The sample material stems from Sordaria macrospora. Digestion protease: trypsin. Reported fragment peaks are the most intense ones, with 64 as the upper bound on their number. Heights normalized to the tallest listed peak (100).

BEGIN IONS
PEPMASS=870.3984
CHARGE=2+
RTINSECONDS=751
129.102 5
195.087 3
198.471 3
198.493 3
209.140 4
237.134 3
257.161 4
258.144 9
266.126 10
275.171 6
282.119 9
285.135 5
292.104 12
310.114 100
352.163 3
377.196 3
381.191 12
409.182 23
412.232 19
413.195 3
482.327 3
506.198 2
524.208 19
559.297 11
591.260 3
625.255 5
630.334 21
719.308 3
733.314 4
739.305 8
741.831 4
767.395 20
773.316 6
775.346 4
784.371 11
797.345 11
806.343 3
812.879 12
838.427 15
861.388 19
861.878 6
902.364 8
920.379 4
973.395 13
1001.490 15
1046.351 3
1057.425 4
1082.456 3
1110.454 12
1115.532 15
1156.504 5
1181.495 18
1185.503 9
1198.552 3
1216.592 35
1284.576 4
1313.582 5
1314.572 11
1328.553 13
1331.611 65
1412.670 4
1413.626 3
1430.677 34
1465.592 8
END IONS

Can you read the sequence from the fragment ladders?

Neutral precursor mass: 1738.782 Da, from m/z 870.3984 at charge 2+.

y series, read from the C-terminus, starting from water plus a proton (19.018):
y2 275.171: +256.153 = a mass that would fit K + Q
y3 412.232: +137.061 = H
y4 559.297: +147.065 = F
y5 630.334: +71.037 = A
y6 767.395: +137.061 = H
y7 838.427: +71.032 = A
y8 1001.490: +163.063 = Y
y9 1115.532: +114.042 = N
y10 1216.592: +101.060 = T
y11 1331.611: +115.019 = D
y12 1430.677: +99.066 = V
Intact peptide (MH+) less the final y ion: 309.11 = a stretch of undetermined residues

b ladder (N-terminus first), start = proton (1.007):
b(n) 310.114: +309.107 = a stretch of undetermined residues
b(n) 409.182: +99.068 = V
b(n) 524.208: +115.026 = D
b(n) 625.255: +101.047 = T
b(n) 739.305: +114.050 = N
b(n) 902.364: +163.059 = Y
b(n) 973.395: +71.031 = A
b(n) 1110.454: +137.059 = H
b(n) 1181.495: +71.041 = A
b(n) 1328.553: +147.058 = F
What remains between the final b ion and the whole peptide (MH+, less water)? 393.23 = a stretch of undetermined residues

Result: <gap 309.107>VDTNYAHAFH<gap 256.153>, incomplete where a mass is shown.

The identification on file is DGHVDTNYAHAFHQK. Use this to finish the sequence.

309.107: DGH, 309.107 by calculation
256.153: QK, 256.154 by calculation
Total: 1738.781 Da calculated, 1738.782 Da from the precursor.

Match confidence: 99%
Fragment matches:
y1-H2O	129.102
int. GH	195.087
int. HV-CO	209.140
int. HV	237.134
y2-H2O	257.161
y2-NH3	258.144
int. HQ	266.126
y2	275.171
a3	282.119
int. FH	285.135
b3-H2O	292.104
b3	310.114
int. HVD	352.163
b4	409.182
y3	412.232
int. FHQ	413.195
b5-H2O	506.198
b5	524.208
y4	559.297
b11++	591.260
b6	625.255
y5	630.334
b13++	733.314
b7	739.305
y6	767.395
y13++	784.371
b14++	797.345
y14++	812.879
y7	838.427
precursor-H2O++	861.388
precursor-NH3++	861.878
b8	902.364
b9	973.395
y8	1001.490
a10	1082.456
b10	1110.454
y9	1115.532
b11	1181.495
y10	1216.592
y11-H2O	1313.582
y11-NH3	1314.572
b12	1328.553
y11	1331.611
y12-H2O	1412.670
y12	1430.677